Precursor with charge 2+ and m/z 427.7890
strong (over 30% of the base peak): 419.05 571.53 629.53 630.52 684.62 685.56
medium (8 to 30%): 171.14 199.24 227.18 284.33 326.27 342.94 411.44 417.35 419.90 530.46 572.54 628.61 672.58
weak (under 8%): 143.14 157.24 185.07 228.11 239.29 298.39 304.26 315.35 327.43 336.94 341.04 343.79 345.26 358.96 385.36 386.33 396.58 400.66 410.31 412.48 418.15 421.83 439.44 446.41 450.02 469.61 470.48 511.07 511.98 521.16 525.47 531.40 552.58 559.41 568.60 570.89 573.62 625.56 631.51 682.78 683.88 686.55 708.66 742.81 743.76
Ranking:
#1 GLITPILK, probability 80%
Matched peaks: 684.62: y6; 571.53: y5; 419.05: precursor-H2O++; 685.56: y6 iso1; 342.94: y6++; 284.33: b3; 572.54: y5 iso1; 171.14: b2; 470.48: y4; 708.66: b7; 143.14: a2; 385.36: b4

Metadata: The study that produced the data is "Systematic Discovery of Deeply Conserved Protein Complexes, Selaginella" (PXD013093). Source species: Selaginella moellendorffii. Experimental condition: run type: fraction series; material: green tissue; extract: native protein extract, size exclusion chromatography; fraction: SEC fraction 06. Digested with trypsin. Instrument | Orbitrap Fusion Lumos. Low-resolution MS/MS; allow 0.5 m/z on fragment masses.